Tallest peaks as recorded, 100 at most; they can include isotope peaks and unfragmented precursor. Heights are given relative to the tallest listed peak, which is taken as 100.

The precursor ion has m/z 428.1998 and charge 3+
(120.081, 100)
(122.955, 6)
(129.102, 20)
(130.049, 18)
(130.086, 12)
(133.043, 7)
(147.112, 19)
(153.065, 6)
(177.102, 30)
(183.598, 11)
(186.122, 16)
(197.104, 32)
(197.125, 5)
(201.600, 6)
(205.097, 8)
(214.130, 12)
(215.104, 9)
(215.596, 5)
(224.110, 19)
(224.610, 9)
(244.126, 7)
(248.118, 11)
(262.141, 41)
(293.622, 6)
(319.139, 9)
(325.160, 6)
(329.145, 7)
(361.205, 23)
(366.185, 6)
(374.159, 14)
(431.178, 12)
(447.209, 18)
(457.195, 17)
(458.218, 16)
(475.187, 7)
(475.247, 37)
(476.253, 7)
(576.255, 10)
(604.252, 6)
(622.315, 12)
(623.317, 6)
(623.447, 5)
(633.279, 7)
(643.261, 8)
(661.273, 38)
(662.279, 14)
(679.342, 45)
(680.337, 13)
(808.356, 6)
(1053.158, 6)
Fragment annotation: 147.112 y(1) +K, 262.141 y(2) +D, 361.205 y(3) +V, 475.247 y(4) +N, 622.315 y(5) +F, 679.342 y(6) +G, 214.130 b(2) +GR, 374.159 b(3) +C[+57.0215], 604.252 b(5) +TE, 661.273 b(6) +G, 808.356 b(7) +F, 129.102 y(1)-H2O, 130.086 y(1)-NH3, 244.126 y(2)-H2O, 458.218 y(4)-NH3, 197.104 b(2)-NH3, 457.195 b(4)-H2O, 293.622 b(5)-H2O^2, 643.261 b(6)-H2O, 576.255 a(5), 633.279 a(6), 177.102 int(GF-CO), 205.097 int(GF), 215.104 int(VD), 319.139 int(GFN), 329.145 int(NVD), 120.081 immonium F, 133.043 immonium C(cam), 476.253 y(4) iso1, 623.317 y(5) iso1, 662.279 b(6) iso1
Peptide call: GRC[+57.0215]TEGFNVDK - very strong
PTMs: carbamidomethylation on C3 | Chemical formula: C52H83N17O19S | Mass error: +0.3 ppm | Explained intensity: 76% | Backbone bonds with an ion: 8 of 10 | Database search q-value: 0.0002 | From protein: Vitronectin (VTN, P04004) | Location: 26-36 | Protein's organism: Homo sapiens | Order not fixed by the main ion series: G1-R2, T4-E5

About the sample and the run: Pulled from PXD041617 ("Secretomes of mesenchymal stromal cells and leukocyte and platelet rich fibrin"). Source organism: Homo sapiens. Recorded for this sample: material: L-PRF conditioned medium; extract: conditioned medium, 3 kDa ultrafiltration. Digestion: trypsin. Measured on LTQ Orbitrap Elite (HCD).